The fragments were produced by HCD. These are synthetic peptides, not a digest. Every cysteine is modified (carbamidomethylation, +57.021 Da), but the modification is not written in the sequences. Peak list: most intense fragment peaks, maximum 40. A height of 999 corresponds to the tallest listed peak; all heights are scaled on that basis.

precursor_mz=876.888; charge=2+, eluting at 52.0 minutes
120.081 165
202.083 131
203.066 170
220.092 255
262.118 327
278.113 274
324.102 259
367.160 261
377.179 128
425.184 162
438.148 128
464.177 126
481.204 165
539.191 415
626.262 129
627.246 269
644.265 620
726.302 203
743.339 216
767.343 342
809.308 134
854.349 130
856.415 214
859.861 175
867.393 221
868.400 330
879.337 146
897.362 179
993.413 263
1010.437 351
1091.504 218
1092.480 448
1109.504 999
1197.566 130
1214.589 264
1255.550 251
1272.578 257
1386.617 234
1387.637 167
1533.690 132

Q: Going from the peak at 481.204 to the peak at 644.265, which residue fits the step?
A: Difference 163.061, in line with tyrosine (Y) (residue mass 163.063).

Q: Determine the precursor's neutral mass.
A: 1751.761 Da. Working: subtract the proton mass 1.00728 from the m/z, then multiply by 2.

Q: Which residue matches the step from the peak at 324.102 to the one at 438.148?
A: The observed gap, 114.046, agrees with the residue mass of asparagine (N), 114.043.

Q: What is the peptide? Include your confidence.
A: YCNTPNFLVYNFNS
Certainty: 99%

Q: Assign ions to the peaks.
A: y(2) at 220.092; y(3) at 367.160; y(4) at 481.204; y(5) at 644.265; y(6) at 743.339; y(7) at 856.415; y(10) at 1214.589; b(2) at 324.102; b(3) at 438.148; b(4) at 539.191; b(7) at 897.362; b(8) at 1010.437; b(9) at 1109.504; b(10) at 1272.578; b(11) at 1386.617; b(12) at 1533.690; y(2)-H2O at 202.083; y(2)-NH3 at 203.066; y(4)-NH3 at 464.177; y(5)-H2O at 626.262; y(5)-NH3 at 627.246; y(6)-NH3 at 726.302; y(10)-NH3 at 1197.566; b(7)-H2O at 879.337; b(8)-NH3 at 993.413; b(9)-H2O at 1091.504; b(9)-NH3 at 1092.480; b(10)-NH3 at 1255.550; int(NF) at 262.118; int(YN) at 278.113; int(VYN) at 377.179; int(YNF) at 425.184; Imm-F at 120.081

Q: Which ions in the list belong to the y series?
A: y2, y3, y4, y5, y6, y7 and y10.

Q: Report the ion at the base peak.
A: For m/z 1109.504, the assignment is b(9): the first 9 residues (YCNTPNFLV), charge 1+.

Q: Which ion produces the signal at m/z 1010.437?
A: The peak at m/z 1010.437 is the ion b(8), which here means the first 8 residues (YCNTPNFL), charge 1+.

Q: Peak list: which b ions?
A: b2, b3, b4, b7, b8, b9, b10, b11 and b12.